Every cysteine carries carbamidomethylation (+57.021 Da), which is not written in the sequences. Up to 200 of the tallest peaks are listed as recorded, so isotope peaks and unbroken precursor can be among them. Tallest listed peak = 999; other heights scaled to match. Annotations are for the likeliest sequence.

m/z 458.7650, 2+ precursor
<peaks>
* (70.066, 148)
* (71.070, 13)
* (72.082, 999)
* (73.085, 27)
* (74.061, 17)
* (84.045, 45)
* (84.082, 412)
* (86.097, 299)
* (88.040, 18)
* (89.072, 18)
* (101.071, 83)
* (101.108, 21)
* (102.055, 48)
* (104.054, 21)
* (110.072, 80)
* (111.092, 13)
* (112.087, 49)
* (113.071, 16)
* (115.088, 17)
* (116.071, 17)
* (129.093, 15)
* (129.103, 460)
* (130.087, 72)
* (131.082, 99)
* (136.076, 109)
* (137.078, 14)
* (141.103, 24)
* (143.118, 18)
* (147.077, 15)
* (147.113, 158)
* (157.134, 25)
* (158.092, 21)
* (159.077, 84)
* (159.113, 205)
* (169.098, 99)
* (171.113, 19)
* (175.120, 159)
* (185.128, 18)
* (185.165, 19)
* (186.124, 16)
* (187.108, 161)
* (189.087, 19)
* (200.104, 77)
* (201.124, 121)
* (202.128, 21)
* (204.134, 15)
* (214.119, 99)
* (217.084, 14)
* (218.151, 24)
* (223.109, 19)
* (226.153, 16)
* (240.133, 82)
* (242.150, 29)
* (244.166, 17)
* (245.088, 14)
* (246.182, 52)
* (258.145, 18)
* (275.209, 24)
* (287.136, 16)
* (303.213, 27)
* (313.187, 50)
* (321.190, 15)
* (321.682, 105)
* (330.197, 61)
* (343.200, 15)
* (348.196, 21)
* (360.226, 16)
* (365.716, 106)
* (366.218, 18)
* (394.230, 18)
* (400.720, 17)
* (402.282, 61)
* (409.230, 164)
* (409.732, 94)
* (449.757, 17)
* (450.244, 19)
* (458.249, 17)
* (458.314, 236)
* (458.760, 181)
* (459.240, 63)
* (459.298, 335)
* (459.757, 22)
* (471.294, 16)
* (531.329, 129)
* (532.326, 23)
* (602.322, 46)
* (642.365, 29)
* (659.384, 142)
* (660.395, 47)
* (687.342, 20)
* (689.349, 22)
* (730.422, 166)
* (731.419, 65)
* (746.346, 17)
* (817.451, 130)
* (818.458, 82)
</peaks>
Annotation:
  72.082 immonium V
  73.085 immonium V 13C
  84.045 immonium E-18
  84.082 immonium K-17
  101.071 immonium Q
  101.108 immonium K
  102.055 immonium E
  112.087 immonium R-17
  129.103 y1-18
  130.087 y1-17
  131.082 SA-28 internal
  147.113 y1
  159.077 SA internal
  159.113 a2
  169.098 b2-18
  187.108 b2
  200.104 AQ internal
  240.133 b3-18
  258.145 b3
  287.136 SAQ internal
  303.213 y2
  321.190 y5-18^2+
  321.682 y5-17^2+
  330.197 y5^2+
  365.716 y6^2+
  366.218 y6^2+ 13C
  400.720 y7-17^2+
  402.282 y3
  409.230 y7^2+
  409.732 y7^2+ 13C
  449.757 precursor-18^2+
  531.329 y4
  642.365 y5-17
  659.384 y5
  730.422 y6
  731.419 y6 13C
  817.451 y7
  818.458 y7 13C
Proposed peptides:
1. VSAQEVRK | very strong
Chemical formula: C38H69N13O13
Monoisotopic mass: 915.5138 Da
Mass error: +1.8 ppm
Bond coverage: 7 of 7
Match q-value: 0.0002
From protein: Ezrin (Ezr, P26040)
Residues: 65-72
Neutral mass: 915.515 Da

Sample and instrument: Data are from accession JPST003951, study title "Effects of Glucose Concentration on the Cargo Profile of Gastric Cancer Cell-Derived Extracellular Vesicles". Species sampled: Mus musculus. Experimental condition: strain: GAN-KP gastric cancer cells; material: extracellular vesicles from conditioned medium. The peptides come from proteins digested with trypsin. Instrument | Q Exactive.